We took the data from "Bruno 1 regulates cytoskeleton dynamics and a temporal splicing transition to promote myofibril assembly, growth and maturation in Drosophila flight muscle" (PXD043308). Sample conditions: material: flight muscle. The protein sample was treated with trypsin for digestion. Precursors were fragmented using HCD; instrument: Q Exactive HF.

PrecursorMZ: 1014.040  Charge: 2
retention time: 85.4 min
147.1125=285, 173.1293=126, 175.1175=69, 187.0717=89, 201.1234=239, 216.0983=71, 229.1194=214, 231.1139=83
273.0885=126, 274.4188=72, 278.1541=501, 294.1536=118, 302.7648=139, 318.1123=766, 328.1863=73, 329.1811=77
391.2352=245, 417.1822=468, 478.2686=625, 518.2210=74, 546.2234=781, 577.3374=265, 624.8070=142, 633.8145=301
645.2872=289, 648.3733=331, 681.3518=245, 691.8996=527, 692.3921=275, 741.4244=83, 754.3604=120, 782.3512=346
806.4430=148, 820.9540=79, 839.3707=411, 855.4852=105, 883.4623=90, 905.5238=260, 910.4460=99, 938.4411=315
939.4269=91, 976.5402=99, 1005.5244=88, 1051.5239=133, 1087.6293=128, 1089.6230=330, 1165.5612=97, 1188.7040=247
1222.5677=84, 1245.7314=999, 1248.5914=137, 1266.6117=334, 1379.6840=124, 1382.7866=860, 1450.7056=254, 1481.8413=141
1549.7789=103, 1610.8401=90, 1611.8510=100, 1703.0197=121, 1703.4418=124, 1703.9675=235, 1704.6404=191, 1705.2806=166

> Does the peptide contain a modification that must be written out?
No, there is none to report.

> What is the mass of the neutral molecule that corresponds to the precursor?
The expression (m/z − 1.00728) × 2 evaluates to 2026.065 Da.

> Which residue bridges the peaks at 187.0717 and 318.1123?
Here the gap is 131.0406, a match for methionine (M) with its residue mass of 131.0405.

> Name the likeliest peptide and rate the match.
DAMVEVHGVLNTIAVSLMK [99%]

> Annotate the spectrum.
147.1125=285 [y1], 173.1293=126 [SL-CO internal], 175.1175=69 [unassigned], 187.0717=89 [b2], 201.1234=239 [SL internal], 216.0983=71 [NT internal], 229.1194=214 [VE internal], 231.1139=83 [MV internal]
273.0885=126 [unassigned], 274.4188=72 [unassigned], 278.1541=501 [y2], 294.1536=118 [VHG internal], 302.7648=139 [unassigned], 318.1123=766 [b3], 328.1863=73 [VEV internal], 329.1811=77 [LNT internal]
391.2352=245 [y3], 417.1822=468 [b4], 478.2686=625 [y4], 518.2210=74 [unassigned], 546.2234=781 [b5], 577.3374=265 [y5], 624.8070=142 [b12-H2O++], 633.8145=301 [b12++]
645.2872=289 [b6], 648.3733=331 [y6], 681.3518=245 [b13-H2O++], 691.8996=527 [y13++], 692.3921=275 [unassigned], 741.4244=83 [y14++], 754.3604=120 [unassigned], 782.3512=346 [b7]
806.4430=148 [unassigned], 820.9540=79 [unassigned], 839.3707=411 [b8], 855.4852=105 [y16++], 883.4623=90 [unassigned], 905.5238=260 [unassigned], 910.4460=99 [a9], 938.4411=315 [b9]
939.4269=91 [unassigned], 976.5402=99 [y9], 1005.5244=88 [precursor-NH3++], 1051.5239=133 [b10], 1087.6293=128 [unassigned], 1089.6230=330 [y10], 1165.5612=97 [b11], 1188.7040=247 [y11]
1222.5677=84 [unassigned], 1245.7314=999 [y12], 1248.5914=137 [b12-H2O], 1266.6117=334 [b12], 1379.6840=124 [b13], 1382.7866=860 [y13], 1450.7056=254 [unassigned], 1481.8413=141 [y14]
1549.7789=103 [b15], 1610.8401=90 [unassigned], 1611.8510=100 [unassigned], 1703.0197=121 [unassigned], 1703.4418=124 [unassigned], 1703.9675=235 [unassigned], 1704.6404=191 [unassigned], 1705.2806=166 [unassigned]